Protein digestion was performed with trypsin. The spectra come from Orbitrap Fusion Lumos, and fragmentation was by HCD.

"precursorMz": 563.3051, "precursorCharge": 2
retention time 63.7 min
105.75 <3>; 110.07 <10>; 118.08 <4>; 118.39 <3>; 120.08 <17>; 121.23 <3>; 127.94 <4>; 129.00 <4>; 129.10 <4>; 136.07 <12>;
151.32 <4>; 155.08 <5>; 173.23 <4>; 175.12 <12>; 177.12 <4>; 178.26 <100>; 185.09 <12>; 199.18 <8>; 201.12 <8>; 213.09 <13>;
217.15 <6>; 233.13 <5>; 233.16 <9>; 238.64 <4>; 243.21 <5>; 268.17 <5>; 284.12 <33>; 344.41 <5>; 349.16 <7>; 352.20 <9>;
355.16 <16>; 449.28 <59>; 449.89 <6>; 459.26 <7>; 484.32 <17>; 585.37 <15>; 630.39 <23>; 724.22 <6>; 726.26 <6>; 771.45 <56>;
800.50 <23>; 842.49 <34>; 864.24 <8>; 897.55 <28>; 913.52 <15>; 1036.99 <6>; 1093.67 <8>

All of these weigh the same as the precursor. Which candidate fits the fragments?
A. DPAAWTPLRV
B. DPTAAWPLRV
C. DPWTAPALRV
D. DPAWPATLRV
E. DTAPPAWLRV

DPAAWTPLRV, listed as A. Matched ions (b and y): 8 for A, 3 for B, 2 for C, 4 for D and 0 for E.

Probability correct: 0.99
Peak assignments: 484.32 y4, 585.37 y5, 771.45 y6, 842.49 y7, 913.52 y8, 213.09 b2, 284.12 b3, 355.16 b4, 185.09 a2